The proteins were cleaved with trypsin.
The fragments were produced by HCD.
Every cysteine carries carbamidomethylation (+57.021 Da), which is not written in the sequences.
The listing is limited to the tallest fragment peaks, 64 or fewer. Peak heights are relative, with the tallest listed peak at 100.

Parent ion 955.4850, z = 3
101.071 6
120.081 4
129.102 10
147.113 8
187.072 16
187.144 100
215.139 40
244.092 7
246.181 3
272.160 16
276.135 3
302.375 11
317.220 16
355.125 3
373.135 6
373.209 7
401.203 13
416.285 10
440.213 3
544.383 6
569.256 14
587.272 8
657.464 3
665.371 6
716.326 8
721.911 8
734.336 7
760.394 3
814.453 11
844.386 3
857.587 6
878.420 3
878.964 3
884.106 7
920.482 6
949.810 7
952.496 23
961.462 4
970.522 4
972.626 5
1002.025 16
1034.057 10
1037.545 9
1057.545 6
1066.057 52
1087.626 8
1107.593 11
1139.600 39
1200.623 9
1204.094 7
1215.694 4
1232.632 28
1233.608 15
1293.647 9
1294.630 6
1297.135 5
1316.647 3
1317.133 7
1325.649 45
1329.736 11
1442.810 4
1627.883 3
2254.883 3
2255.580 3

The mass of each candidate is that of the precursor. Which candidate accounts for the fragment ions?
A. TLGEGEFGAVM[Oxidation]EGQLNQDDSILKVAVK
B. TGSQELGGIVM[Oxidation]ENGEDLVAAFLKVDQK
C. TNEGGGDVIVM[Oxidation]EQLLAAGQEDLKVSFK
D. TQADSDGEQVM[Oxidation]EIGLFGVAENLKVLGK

(A)

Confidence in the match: firm
Labelled peaks: a2 = 187.14 | y20 2+ = 1066.06 | y25 2+ = 1325.65 | b2 = 215.14 | y21 2+ = 1139.60 | y23 2+ = 1232.63 | y17 2+ = 952.50 | b3 = 272.16 | int. GE = 187.07 | y18 2+ = 1002.03 | y3 = 317.22 | b6-H2O = 569.26 | b4 = 401.20 | y12 = 1329.74 | y21-CH4SO 2+ = 1107.59 | y15 2+ = 814.45 | y20-CH4SO 2+ = 1034.06 | y1-H2O = 129.10 | y4 = 416.29 | y19 2+ = 1037.55 | y23-CH4SO 2+ = 1200.62 | y25-CH4SO 2+ = 1293.65 | y1 = 147.11 | b7-H2O = 716.33 | y10 = 1087.63 | b6 = 587.27 | y13 2+ = 721.91 | a4 = 373.21 | b7 = 734.34 | y25 3+ = 884.11 | y25-NH3 2+ = 1317.13 | int. QD = 244.09 | precursor-NH3 3+ = 949.81 | y22 2+ = 1204.09 | y20-NH3 2+ = 1057.55 | imm Q = 101.07 | y5 = 544.38 | y12 2+ = 665.37 | int. GEGE = 373.14 | y8 = 857.59 | y24 2+ = 1297.14 | y9 = 972.63 | imm F = 120.08 | y11 = 1215.69 | y13 = 1442.81 | b10 = 961.46 | y15 = 1627.88 | b5-H2O = 440.21 | y2 = 246.18 | y6 = 657.46 | y25-H2O 2+ = 1316.65 | y16 2+ = 878.96 | int. FGA = 276.14 | b9-H2O = 844.39